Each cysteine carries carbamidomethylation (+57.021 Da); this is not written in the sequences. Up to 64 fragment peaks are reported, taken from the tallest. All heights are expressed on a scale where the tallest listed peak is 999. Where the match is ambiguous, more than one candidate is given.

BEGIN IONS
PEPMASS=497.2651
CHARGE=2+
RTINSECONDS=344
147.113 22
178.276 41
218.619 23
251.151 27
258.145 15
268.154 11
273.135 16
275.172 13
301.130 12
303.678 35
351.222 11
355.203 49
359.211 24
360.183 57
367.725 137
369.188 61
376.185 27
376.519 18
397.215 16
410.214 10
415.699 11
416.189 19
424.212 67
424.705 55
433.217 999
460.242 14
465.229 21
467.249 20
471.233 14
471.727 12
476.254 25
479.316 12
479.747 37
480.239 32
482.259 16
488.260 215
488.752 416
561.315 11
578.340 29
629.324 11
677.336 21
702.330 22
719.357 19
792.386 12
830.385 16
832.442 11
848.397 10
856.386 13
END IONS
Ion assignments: y1 (147.113) | y2-17 (258.145) | y2 (275.172) | y5-17^2 (359.211) | b6^2 (360.183) | y5^2 (367.725) | b7-17^2 (415.699) | b4 (416.189) | b7^2 (424.212) | y7-17^2 (460.242) | p-18^2 (488.260) | p-17^2 (488.752) | y4-17 (561.315) | y4 (578.340) | b6-17 (702.330) | b6 (719.357) | b7-17 (830.385) | y6-17 (832.442)
Assignment: GSDRFRQK
P(correct): 0.95
Modifications: none; Formula: C41H68N16O13; Mass error: +0.5 ppm; Bond coverage: 4 of 7; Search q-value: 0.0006; Neutral mass: 992.516 Da; Order taken from the database: G1-D3, F5-R6

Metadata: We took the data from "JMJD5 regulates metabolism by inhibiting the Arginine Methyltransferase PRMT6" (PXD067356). Species in the dataset: Homo sapiens and Mus musculus. Sample conditions: genotype: JMJD5 catalytically dead mutant. Protease for the digest: trypsin. MS2 spectra: HCD, acquired on Orbitrap Fusion Lumos.